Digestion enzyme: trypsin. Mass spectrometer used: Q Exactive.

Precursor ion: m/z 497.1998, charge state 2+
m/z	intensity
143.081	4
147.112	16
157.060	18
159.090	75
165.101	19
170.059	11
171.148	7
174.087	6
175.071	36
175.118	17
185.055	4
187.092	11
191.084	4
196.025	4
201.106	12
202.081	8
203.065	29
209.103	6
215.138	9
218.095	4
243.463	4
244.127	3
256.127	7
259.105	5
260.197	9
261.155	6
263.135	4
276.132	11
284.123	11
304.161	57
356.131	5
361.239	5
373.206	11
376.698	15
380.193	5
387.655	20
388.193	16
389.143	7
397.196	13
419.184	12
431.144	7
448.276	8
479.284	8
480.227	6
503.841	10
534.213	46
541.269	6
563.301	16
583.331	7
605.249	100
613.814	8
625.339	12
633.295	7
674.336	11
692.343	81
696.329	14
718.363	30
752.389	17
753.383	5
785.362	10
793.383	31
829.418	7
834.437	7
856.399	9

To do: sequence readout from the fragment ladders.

From precursor m/z 497.1998 and charge 2+, the neutral mass comes to 992.385 Da.

y series (read from the C-terminus; start 19.018, water plus a proton):
y1 175.118: +156.100 = R
y2 304.161: +129.043 = E
y3 419.184: +115.023 = D
y4 534.213: +115.029 = D
y5 605.249: +71.036 = A
How far from the last y ion to MH+? 388.14 = a stretch that the mass alone does not identify

Reading from the N-terminal end, the b series starts at a proton (1.007):
b2 203.065: +202.058 = a gap consistent with A + M, or C + V, or D + S
b3 389.143: +186.078 = W

Together the steps give (202.058 Da)WADDER, with each open stretch written as its mass.

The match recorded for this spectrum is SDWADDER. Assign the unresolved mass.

SD accounts for the 202.058 gap (calc. 202.059).
Total: 992.384 Da calculated, 992.385 Da from the precursor.

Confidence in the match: 99%
Peak annotations: 159.090 -> W immonium, 175.071 -> a2, 175.118 -> y1, 185.055 -> b2-H2O, 203.065 -> b2, 304.161 -> y2, 387.655 -> y6-NH3²⁺, 389.143 -> b3, 419.184 -> y3, 534.213 -> y4, 605.249 -> y5